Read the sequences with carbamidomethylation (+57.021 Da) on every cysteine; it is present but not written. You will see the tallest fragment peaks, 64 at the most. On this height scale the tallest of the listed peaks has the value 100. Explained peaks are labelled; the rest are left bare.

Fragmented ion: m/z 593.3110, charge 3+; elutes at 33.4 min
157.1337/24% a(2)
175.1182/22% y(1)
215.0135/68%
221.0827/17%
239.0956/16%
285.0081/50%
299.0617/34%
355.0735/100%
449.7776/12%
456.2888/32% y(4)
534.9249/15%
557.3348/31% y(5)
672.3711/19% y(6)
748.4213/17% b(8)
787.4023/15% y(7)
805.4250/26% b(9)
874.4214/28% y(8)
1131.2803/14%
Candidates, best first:
- AIQVHGAAGVSDDTPLAR | fairly high, 90%
Modifications: none; Molecular formula: C75H124N24O26; Monoisotopic mass: 1776.9119 Da; Mass error: -0.4 ppm; Share of listed intensity explained: 39%; Source protein: Probable acyl-CoA dehydrogenase FadE2 (fadE2, P96831); Species: Mycobacterium tuberculosis; Measured neutral mass: 1776.911 Da; Order not shown by the fragments: A1-A8, P15-A17

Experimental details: The sample was sourced from Mycobacterium tuberculosis. The sample: material: cells; medium: Middlebrook 7H9 with OADC; extract: whole-cell lysate, in-gel trypsin digest. Enzyme: trypsin. The mass spectrometer used for acquisition was Q Exactive.